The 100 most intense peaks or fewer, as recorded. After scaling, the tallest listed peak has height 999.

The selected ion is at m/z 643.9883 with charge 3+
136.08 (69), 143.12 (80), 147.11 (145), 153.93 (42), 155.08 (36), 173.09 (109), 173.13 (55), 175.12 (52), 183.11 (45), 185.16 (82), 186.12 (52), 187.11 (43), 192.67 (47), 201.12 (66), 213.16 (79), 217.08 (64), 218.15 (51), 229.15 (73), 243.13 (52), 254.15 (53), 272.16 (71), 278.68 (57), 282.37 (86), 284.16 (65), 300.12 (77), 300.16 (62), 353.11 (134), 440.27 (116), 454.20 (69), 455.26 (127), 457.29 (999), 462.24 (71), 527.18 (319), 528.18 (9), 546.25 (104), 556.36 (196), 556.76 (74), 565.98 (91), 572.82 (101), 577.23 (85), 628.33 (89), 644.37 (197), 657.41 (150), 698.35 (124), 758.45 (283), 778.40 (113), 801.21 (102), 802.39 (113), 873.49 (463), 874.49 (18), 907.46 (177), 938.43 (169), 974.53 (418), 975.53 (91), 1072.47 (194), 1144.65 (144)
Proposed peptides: {"QGDNEIEGLTDTTVPK[Carbamidomethyl]R": 0.75, "other": 0.25}
Precursor neutral mass: 1928.943 Da
Ion assignments: [(173.13, "TV-CO internal"), (175.12, "y1"), (183.11, "TV-H2O internal"), (201.12, "TV internal"), (217.08, "TD internal"), (229.15, "y3++"), (243.13, "EI internal"), (254.15, "GLT-H2O internal"), (272.16, "GLT internal"), (278.68, "y4++"), (300.16, "IEG internal"), (440.27, "y3-NH3"), (457.29, "y3"), (527.18, "b5-NH3"), (528.18, "b5-NH3 isotope"), (556.36, "y4"), (572.82, "y10++"), (628.33, "y11-H2O++"), (657.41, "y5"), (758.45, "y6"), (873.49, "y7"), (874.49, "y7 isotope"), (938.43, "b9-H2O"), (974.53, "y8"), (975.53, "y8 isotope"), (1144.65, "y10")]

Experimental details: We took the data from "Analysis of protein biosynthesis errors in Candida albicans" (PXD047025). The sample comes from Candida albicans. Conditions of this sample: strain: T0; genotype: wild type; material: cells; medium: YPD; time: exponential phase (OD 1.0-1.5). Digestion of the proteins employed trypsin. Instrument | Q Exactive.